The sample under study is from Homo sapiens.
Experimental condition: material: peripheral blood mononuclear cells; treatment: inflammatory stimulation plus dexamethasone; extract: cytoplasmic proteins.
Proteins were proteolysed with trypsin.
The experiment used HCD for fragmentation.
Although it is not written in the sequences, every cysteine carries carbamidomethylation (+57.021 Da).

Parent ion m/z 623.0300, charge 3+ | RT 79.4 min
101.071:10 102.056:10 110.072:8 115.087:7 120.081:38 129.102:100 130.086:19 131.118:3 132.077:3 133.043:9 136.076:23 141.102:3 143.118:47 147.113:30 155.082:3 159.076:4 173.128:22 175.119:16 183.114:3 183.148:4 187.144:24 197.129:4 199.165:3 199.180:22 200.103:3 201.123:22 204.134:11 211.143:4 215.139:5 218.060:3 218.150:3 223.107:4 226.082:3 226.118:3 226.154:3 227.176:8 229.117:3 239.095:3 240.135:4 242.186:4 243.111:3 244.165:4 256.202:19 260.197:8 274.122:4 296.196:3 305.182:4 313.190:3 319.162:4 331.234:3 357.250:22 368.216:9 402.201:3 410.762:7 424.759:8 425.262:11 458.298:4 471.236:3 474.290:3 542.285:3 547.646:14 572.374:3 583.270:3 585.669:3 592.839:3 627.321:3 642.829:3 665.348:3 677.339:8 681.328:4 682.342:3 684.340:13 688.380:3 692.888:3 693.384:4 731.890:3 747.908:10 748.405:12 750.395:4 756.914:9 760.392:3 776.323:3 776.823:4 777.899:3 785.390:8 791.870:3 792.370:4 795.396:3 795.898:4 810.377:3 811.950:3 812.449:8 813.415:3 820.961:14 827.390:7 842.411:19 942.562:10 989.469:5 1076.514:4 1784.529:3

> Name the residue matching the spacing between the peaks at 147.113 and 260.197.
Gap 113.084: leucine or isoleucine (L/I), residue mass 113.084.

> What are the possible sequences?
ILKQAEELNEKLTPLK
Confidence: very likely

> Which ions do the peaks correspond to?
immonium Q = 101.071 | immonium E = 102.056 | y1-H2O = 129.102 | y1-NH3 = 130.086 | y1 = 147.113 | a2 = 199.180 | b2 = 227.176 | y2-H2O = 242.186 | y2 = 260.197 | y3 = 357.250 | y4 = 458.298 | y14^3+ = 547.646 | y12^2+ = 692.888 | y12^2+ 13C = 693.384 | y13-H2O^2+ = 747.908 | y13-NH3^2+ = 748.405 | y13^2+ = 756.914 | b7 = 812.449 | y14^2+ = 820.961 | y8 = 942.562